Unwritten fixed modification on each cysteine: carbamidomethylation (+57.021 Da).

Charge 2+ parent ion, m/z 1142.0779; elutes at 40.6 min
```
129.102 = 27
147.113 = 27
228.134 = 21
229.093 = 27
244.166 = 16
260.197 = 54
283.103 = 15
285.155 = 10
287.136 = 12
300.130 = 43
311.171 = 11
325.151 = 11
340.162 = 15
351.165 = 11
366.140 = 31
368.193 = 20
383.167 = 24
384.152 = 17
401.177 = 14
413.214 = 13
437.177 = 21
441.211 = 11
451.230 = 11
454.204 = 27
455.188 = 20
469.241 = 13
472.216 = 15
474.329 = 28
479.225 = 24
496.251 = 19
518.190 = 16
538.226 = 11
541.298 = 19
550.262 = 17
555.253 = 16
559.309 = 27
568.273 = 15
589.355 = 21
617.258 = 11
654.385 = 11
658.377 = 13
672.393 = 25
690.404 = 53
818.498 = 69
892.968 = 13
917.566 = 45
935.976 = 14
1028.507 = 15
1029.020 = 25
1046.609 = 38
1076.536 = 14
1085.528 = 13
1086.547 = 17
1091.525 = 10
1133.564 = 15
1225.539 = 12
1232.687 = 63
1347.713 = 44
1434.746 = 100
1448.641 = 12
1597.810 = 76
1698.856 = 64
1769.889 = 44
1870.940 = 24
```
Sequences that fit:
#1 INGGATATYSDWEVKTDTIIK	almost certain, 99%
Mods: none | Formula: C101H159N25O35 | Intensity explained: 68% | Neutral mass: 2282.141 Da | Order not shown by the fragments: G4-A5, T18-I19
Peaks accounted for:
```
129.102 = 27 = y1-H2O
147.113 = 27 = y1
228.134 = 21 = b2
229.093 = 27 = int. NGG
244.166 = 16 = ?
260.197 = 54 = y2
283.103 = 15 = ?
285.155 = 10 = b3
287.136 = 12 = int. GGAT
300.130 = 43 = int. NGGA
311.171 = 11 = ?
325.151 = 11 = b4-NH3
340.162 = 15 = ?
351.165 = 11 = ?
366.140 = 31 = ?
368.193 = 20 = ?
383.167 = 24 = ?
384.152 = 17 = ?
401.177 = 14 = ?
413.214 = 13 = b5
437.177 = 21 = ?
441.211 = 11 = ?
451.230 = 11 = ?
454.204 = 27 = ?
455.188 = 20 = ?
469.241 = 13 = ?
472.216 = 15 = ?
474.329 = 28 = y4
479.225 = 24 = ?
496.251 = 19 = b6-H2O
518.190 = 16 = int. SDWE
538.226 = 11 = ?
541.298 = 19 = ?
550.262 = 17 = ?
555.253 = 16 = ?
559.309 = 27 = ?
568.273 = 15 = b7-NH3
589.355 = 21 = y5
617.258 = 11 = ?
654.385 = 11 = ?
658.377 = 13 = ?
672.393 = 25 = y6-H2O
690.404 = 53 = y6
818.498 = 69 = y7
892.968 = 13 = ?
917.566 = 45 = y8
935.976 = 14 = y16^2+
1028.507 = 15 = y19^2+
1029.020 = 25 = ?
1046.609 = 38 = y9
1076.536 = 14 = y20-H2O^2+
1085.528 = 13 = y20^2+
1086.547 = 17 = ?
1091.525 = 10 = ?
1133.564 = 15 = prec-NH3^2+
1225.539 = 12 = ?
1232.687 = 63 = y10
1347.713 = 44 = y11
1434.746 = 100 = y12
1448.641 = 12 = b14-NH3
1597.810 = 76 = y13
1698.856 = 64 = y14
1769.889 = 44 = y15
1870.940 = 24 = y16
```

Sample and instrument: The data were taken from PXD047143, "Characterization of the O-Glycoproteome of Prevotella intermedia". The sample was sourced from Prevotella intermedia ATCC 25611 = DSM 20706. Recorded for this sample: strain: ATCC 25611. Proteins were cut into peptides with trypsin. The measurements were made on Orbitrap Fusion Lumos.